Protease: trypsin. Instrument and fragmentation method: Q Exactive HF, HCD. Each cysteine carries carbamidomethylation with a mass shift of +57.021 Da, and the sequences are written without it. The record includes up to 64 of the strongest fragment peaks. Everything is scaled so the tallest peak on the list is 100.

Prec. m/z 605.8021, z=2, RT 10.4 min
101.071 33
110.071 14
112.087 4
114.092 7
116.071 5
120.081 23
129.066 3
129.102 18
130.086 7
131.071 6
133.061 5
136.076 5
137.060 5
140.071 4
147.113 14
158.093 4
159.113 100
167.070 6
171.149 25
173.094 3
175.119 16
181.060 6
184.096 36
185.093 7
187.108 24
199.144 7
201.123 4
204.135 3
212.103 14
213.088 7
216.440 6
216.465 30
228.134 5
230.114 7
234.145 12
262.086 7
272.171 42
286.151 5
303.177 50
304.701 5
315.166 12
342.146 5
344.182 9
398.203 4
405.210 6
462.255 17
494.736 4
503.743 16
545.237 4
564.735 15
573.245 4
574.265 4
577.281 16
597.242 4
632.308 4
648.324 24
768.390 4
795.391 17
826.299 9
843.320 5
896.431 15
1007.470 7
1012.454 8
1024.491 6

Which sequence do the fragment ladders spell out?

Charge 2+ and m/z 605.8021 put the neutral mass of the precursor at 1209.590 Da.

y ladder, starting at 19.018 for water plus a proton, read from the C-terminus:
y1 147.113: +128.095 = K
y2 234.145: +87.032 = S
y ion 462.255: +228.110 = possibly D + L/I, or E + V, or M + P (order not shown)
y ion 577.281: +115.026 = D
y ion 648.324: +71.043 = A
y ion 795.391: +147.067 = F
y ion 896.431: +101.040 = T
y ion 1024.491: +128.060 = Q
Subtract the last y ion from the whole peptide (MH+): 186.11 = possibly S + V (order not shown)

Take a proton (1.007) as the start and read the b series from the N-terminus:
b2 187.108: +186.101 = possibly S + V (order not shown)
b3 315.166: +128.058 = Q

Putting the steps together: [186.101 Da]QTFAD[228.110 Da]SK. This is not a full sequence.

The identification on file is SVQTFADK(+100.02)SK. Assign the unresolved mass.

SV weighs 186.100, for the gap of 186.101.
K(+100.02) weighs 228.111, for the gap of 228.110.
Peptide mass: 1209.588 Da (calculated).

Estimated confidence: high
Matched peaks: a(2) 159.113, immonium Q 101.071, y(5) 648.324, b(2) 187.108, immonium F 120.081, y(1)-H2O 129.102, y(3) 462.255, y(6) 795.391, y(4) 577.281, y(8)-H2O++ 503.743, y(7) 896.431, y(1) 147.113, y(2) 234.145, b(3) 315.166, y(8)-NH3 1007.470, y(1)-NH3 130.086, y(8) 1024.491, y(6)++ 398.203